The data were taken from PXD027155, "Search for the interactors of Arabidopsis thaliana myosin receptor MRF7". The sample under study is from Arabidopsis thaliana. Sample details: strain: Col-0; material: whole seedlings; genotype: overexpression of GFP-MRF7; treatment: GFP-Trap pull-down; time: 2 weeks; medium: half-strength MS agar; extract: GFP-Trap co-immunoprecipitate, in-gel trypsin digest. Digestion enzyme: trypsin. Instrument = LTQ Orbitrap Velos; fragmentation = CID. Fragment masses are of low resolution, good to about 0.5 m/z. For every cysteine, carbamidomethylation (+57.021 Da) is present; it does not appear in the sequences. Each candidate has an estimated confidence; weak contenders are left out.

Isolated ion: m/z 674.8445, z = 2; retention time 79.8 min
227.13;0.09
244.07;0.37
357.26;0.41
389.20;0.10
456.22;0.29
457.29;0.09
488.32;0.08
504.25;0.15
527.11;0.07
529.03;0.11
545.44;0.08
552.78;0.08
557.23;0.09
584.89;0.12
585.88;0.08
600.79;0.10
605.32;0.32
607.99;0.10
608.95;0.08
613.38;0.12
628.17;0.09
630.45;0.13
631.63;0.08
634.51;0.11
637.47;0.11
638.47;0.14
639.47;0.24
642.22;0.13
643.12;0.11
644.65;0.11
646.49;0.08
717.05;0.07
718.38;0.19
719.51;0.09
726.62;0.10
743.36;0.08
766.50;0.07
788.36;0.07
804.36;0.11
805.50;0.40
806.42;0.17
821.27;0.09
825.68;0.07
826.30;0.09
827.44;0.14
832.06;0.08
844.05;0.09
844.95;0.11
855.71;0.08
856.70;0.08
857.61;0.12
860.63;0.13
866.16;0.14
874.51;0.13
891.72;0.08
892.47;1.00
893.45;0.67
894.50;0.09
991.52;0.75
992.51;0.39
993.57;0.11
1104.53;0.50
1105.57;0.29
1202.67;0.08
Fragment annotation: 504.25 (y4+); 605.32 (y5+ +T); 718.38 (y6+ +L); 805.50 (y7+ +S); 892.47 (y8+ +S); 991.52 (y9+ +V); 1104.53 (y10+ +I); 552.78 (y10++); 244.07 (b2+ +DQ); 357.26 (b3+ +I); 456.22 (b4+ +V); 630.45 (b6+ +SS); 743.36 (b7+ +L); 788.36 (y7-NH3+); 227.13 (b2-NH3+); 827.44 (b8-NH3+); 457.29 (b4+ isotope); 719.51 (y6+ isotope); 806.42 (y7+ isotope); 893.45 (y8+ isotope); 992.51 (y9+ isotope); 1105.57 (y10+ isotope)
ID: DQIVSSLTEVEK as its M+1 isotope
Conf.: doubtful
Other possibilities: DQ[Deamidated]IVSSLTEVEK - doubtful
Either deamidation, or the instrument picked a heavier isotope.